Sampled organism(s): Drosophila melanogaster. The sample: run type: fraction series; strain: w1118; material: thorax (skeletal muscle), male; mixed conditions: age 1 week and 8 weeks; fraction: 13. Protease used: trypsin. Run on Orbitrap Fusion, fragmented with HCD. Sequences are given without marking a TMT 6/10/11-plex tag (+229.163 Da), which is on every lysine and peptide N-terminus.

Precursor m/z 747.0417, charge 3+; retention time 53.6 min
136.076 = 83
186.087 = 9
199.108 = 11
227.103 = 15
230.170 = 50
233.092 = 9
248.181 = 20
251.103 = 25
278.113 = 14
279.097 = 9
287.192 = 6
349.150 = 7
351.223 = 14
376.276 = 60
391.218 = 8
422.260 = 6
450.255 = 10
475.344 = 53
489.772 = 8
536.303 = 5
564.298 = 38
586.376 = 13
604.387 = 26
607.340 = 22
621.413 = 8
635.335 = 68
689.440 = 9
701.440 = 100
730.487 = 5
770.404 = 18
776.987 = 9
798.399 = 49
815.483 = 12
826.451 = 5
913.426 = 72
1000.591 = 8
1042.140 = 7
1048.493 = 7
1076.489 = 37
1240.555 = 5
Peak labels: y1+ = 376.276 | y2+ = 475.344 | y3+ = 604.387 | y4+ = 701.440 | y4++ = 351.223 | y5+ = 815.483 | b1+ = 287.192 | b2+ = 450.255 | b3+ = 564.298 | b4+ = 635.335 | b5+ = 798.399 | b6+ = 913.426 | b7+ = 1076.489 | y3-H2O+ = 586.376 | a2+ = 422.260 | a3+ = 536.303 | a4+ = 607.340 | a5+ = 770.404 | a7+ = 1048.493 | int NA = 186.087 | int PE-CO = 199.108 | int PE = 227.103 | int YD-CO = 251.103 | int YN = 278.113 | int YD = 279.097 | int YNA = 349.150 | imm Y = 136.076 | whole tag = 230.170
Best hit: GYNAYDYYNANPEVK (prob. 99%)
Explained intensity: 89%; Cleavages seen: 12 of 14; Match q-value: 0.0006; Protein's organism: Drosophila melanogaster; Precursor neutral mass: 2238.103 Da; Residues the ladder does not order: Y8-A10